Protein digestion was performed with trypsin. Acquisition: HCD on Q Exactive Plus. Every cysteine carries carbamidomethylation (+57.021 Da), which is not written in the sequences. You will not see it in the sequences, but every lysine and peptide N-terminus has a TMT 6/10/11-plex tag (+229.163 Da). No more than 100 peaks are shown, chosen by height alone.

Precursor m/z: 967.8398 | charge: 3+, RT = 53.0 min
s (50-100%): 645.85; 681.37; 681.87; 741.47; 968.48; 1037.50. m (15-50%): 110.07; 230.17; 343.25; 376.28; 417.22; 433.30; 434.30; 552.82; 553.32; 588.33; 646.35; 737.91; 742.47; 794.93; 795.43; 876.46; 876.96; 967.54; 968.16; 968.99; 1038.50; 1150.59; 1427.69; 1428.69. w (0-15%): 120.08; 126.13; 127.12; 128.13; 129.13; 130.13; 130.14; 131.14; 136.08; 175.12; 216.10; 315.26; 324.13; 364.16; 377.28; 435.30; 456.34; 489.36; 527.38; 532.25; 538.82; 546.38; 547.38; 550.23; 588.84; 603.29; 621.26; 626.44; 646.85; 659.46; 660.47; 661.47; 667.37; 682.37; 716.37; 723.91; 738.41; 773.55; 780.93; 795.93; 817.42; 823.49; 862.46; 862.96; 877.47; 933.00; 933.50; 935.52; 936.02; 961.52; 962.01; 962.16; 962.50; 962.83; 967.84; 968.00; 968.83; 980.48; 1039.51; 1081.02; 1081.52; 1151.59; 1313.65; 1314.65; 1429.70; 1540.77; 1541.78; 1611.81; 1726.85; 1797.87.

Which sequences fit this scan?
IIAVDPEHADALNYIGYTLADQNR
P(correct): 0.99

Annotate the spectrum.
  110.07 imm H
  126.13 tag reporter
  127.12 tag reporter
  128.13 tag reporter
  129.13 tag reporter
  130.13 tag reporter
  130.14 tag reporter
  131.14 tag reporter
  136.08 imm Y
  175.12 y1
  230.17 intact tag
  315.26 a1
  324.13 int HAD
  343.25 b1
  364.16 int PEH
  417.22 y3
  456.34 b2
  527.38 b3
  532.25 y4
  550.23 int PEHAD
  552.82 b8(2+)
  553.32 b8(2+) isotope
  588.33 b9(2+)
  588.84 b9(2+) isotope
  603.29 y5
  621.26 int PEHADA
  626.44 b4
  645.85 b10(2+)
  646.35 b10(2+) isotope
  646.85 b10(2+) 2nd isotope
  681.37 b11(2+)
  681.87 b11(2+) isotope
  682.37 b11(2+) 2nd isotope
  716.37 y6
  737.91 b12(2+)
  738.41 b12(2+) isotope
  741.47 b5
  742.47 b5 isotope
  794.93 b13(2+)
  795.43 b13(2+) isotope
  795.93 b13(2+) 2nd isotope
  817.42 y7
  876.46 b14(2+)
  876.96 b14(2+) isotope
  877.47 b14(2+) 2nd isotope
  933.00 b15(2+)
  933.50 b15(2+) isotope
  961.52 b16(2+)
  962.01 b16(2+) isotope
  962.16 precursor-NH3(3+)
  962.50 precursor-NH3(3+) isotope
  962.83 precursor-NH3(3+) 2nd isotope
  967.84 precursor(3+)
  980.48 y8
  1037.50 y9
  1038.50 y9 isotope
  1039.51 y9 2nd isotope
  1081.02 y19(2+)
  1081.52 y19(2+) isotope
  1150.59 y10
  1151.59 y10 isotope
  1313.65 y11
  1314.65 y11 isotope
  1427.69 y12
  1428.69 y12 isotope
  1429.70 y12 2nd isotope
  1540.77 y13
  1541.78 y13 isotope
  1611.81 y14
  1726.85 y15
  1797.87 y16

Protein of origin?
Tetratricopeptide repeat protein (E8L03_04855, A0ABX6NCG9), residues 446 to 469; number of other genes with the same peptide: 1.